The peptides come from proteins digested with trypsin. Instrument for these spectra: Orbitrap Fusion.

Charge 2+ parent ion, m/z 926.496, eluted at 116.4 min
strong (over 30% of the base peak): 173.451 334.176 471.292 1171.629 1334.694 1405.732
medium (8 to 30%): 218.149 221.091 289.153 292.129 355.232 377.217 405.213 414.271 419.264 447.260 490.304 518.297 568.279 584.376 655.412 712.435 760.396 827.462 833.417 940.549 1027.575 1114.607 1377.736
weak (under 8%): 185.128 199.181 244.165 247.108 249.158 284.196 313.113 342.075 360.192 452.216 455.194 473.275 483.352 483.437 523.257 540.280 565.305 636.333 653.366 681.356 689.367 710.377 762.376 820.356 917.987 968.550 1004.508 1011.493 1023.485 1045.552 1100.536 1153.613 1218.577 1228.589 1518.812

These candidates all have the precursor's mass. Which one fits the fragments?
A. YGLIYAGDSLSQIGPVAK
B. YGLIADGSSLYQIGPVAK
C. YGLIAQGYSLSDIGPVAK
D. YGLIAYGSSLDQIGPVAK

D
Counting the matched b and y ions gives 13 for A, 12 for B, 11 for C and 18 for D.

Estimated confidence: 0.99
Annotation: 185.128 (internal IA) | 218.149 (y2) | 221.091 (b2) | 284.196 (internal GLI) | 292.129 (internal AYG) | 334.176 (b3) | 355.232 (internal GLIA) | 405.213 (internal IAYG) | 414.271 (y4) | 419.264 (a4) | 447.260 (b4) | 471.292 (y5) | 490.304 (a5) | 518.297 (b5) | 584.376 (y6) | 653.366 (a6) | 681.356 (b6) | 712.435 (y7) | 827.462 (y8) | 917.987 (precursor-NH3++) | 940.549 (y9) | 1027.575 (y10) | 1114.607 (y11) | 1153.613 (y12-H2O) | 1171.629 (y12) | 1334.694 (y13) | 1405.732 (y14) | 1518.812 (y15)